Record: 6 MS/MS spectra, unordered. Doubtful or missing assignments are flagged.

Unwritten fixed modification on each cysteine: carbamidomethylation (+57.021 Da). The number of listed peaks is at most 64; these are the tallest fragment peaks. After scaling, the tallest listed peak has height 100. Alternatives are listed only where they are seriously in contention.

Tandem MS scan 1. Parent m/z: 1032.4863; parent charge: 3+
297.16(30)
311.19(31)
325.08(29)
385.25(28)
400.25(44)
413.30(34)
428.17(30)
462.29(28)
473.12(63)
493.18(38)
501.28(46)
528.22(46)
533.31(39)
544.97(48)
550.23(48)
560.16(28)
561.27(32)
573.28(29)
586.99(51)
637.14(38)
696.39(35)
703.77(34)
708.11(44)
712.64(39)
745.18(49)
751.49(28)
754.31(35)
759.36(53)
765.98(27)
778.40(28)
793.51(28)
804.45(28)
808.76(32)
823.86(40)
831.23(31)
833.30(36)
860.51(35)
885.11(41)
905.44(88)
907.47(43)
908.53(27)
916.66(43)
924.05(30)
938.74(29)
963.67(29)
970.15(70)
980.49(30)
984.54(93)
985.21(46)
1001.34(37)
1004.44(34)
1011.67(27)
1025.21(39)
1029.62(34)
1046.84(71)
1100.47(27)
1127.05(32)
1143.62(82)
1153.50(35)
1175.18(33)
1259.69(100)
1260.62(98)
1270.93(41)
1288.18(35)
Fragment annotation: no assignments
Sequences that fit: none found

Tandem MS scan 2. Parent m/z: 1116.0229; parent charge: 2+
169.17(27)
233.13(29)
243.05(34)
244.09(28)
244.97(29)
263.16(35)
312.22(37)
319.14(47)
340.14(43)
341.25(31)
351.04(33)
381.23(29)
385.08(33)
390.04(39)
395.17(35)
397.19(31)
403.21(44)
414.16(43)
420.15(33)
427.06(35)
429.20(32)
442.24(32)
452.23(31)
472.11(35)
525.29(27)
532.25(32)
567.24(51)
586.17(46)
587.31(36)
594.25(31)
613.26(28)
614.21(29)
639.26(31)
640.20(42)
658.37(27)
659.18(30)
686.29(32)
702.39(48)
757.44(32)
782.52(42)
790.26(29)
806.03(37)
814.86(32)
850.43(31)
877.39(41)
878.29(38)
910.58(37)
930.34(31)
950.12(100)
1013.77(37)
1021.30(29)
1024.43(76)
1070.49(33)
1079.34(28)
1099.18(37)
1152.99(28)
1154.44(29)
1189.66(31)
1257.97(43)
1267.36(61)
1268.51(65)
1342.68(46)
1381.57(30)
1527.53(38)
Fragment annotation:
| m/z | ion |
|---|---|
| 319.14 | y3 +SGR |
| 790.26 | y7 |
| 877.39 | y8 +S |
| 1024.43 | y9 +F |
| 1267.36 | y11 +NE |
| 1527.53 | y13 +FI |
| 243.05 | b2-H2O |
| 686.29 | b7-H2O |
| 233.13 | a2 |
Sequences that fit:
- M(ox)LGGESLFINEFSTQNQSGR - 0.90
Modified residues: oxidation on M1 | Calculated monoisotopic mass: 2230.0324 Da | Matched intensity: 16% | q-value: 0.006

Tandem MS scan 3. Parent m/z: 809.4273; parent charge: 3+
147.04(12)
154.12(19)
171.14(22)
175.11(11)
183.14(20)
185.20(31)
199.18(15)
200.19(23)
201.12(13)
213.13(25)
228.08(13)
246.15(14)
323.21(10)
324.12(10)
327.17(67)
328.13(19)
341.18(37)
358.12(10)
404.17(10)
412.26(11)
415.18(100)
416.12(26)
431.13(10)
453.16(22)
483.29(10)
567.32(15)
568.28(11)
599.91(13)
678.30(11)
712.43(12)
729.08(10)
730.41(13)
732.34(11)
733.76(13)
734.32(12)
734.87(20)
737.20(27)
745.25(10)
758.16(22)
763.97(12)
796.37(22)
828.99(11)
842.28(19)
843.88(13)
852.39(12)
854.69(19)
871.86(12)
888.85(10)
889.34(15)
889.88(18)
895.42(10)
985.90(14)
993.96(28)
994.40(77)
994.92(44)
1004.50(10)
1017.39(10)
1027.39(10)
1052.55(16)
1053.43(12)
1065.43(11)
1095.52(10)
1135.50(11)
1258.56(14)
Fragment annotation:
| m/z | ion |
|---|---|
| 147.04 | y1 +K |
| 246.15 | y2 +V |
| 1135.50 | y9 |
| 888.85 | y15^2+ |
| 994.40 | y17^2+ +PI |
| 213.13 | b2 +IV |
| 327.17 | b3 +N |
| 889.88 | b16^2+ |
| 1027.39 | b18^2+ +QF |
| 228.08 | y2-H2O |
| 185.20 | a2 |
Sequences that fit:
- IVNIPIVGDRVDENNEQFQVK - 0.85
Modified residues: none | Calculated monoisotopic mass: 2425.2601 Da | Matched intensity: 24% | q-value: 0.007

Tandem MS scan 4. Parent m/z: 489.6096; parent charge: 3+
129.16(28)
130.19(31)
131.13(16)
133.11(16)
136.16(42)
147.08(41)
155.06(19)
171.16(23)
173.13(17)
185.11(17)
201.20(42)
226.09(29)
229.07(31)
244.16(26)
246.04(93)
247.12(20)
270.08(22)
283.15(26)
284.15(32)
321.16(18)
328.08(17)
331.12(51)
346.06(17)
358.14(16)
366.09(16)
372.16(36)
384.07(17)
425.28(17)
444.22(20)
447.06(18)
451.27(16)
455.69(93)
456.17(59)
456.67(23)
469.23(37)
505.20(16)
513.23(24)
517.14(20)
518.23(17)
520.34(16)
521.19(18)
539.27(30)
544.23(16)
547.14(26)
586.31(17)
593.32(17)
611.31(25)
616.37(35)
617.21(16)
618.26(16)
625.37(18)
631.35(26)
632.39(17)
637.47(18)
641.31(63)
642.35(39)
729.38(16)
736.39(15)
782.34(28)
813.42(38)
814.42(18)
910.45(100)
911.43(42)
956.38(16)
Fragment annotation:
| m/z | ion |
|---|---|
| 147.08 | y1 +K |
| 372.16 | y3 +PQ |
| 641.31 | y5 +IR |
| 321.16 | y5^2+ |
| 813.42 | y7 +GD |
| 910.45 | y8 +P |
| 455.69 | y8^2+ |
| 331.12 | b3 +CLG |
| 444.22 | b4 +L |
| 246.04 | a2 |
| 539.27 | b5-H2O or b10-H2O^2+ |
| 814.42 | y7 isotope |
| 911.43 | y8 isotope |
Sequences that fit:
- CLGLIPGDIRPQK - 0.98
Modified residues: only the fixed ones | Calculated monoisotopic mass: 1465.8075 Da | Matched intensity: 36% | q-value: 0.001

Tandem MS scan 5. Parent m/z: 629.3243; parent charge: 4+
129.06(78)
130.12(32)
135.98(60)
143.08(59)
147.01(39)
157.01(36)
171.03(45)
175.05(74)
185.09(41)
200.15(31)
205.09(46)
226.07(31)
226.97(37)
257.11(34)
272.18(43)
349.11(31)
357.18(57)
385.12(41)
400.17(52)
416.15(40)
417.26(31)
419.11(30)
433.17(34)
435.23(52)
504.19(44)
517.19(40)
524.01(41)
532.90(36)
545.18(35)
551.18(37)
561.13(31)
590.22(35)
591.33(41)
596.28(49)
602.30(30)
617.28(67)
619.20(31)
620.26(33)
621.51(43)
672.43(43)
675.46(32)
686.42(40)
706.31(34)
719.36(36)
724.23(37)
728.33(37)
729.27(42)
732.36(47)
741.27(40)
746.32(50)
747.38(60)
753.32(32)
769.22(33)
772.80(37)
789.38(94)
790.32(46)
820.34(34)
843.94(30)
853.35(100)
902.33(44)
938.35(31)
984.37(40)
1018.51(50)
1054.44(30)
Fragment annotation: no assignments
Sequences that fit: no reliable match

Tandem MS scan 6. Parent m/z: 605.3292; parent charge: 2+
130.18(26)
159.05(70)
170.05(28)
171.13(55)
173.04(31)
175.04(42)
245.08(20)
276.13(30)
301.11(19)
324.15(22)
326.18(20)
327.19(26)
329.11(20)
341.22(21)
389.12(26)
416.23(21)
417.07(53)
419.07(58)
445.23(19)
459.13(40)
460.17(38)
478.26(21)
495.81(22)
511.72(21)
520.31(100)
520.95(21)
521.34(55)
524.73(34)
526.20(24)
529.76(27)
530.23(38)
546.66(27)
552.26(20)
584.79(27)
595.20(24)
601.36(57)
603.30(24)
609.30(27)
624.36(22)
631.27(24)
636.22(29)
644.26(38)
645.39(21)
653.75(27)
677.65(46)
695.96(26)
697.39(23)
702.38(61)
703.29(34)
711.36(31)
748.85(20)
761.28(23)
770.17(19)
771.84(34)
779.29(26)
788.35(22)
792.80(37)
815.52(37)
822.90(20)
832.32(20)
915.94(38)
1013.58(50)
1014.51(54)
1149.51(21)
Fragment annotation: no assignments
Sequences that fit: no peptide assigned

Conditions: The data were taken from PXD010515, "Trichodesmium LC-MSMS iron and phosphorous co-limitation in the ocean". The biological source of the sample is Trichodesmium erythraeum IMS101. The sample: strain: IMS101. Peptides were produced with trypsin as the protease. The instrument was Orbitrap Fusion. MS2 resolution: low (0.5 m/z tolerance).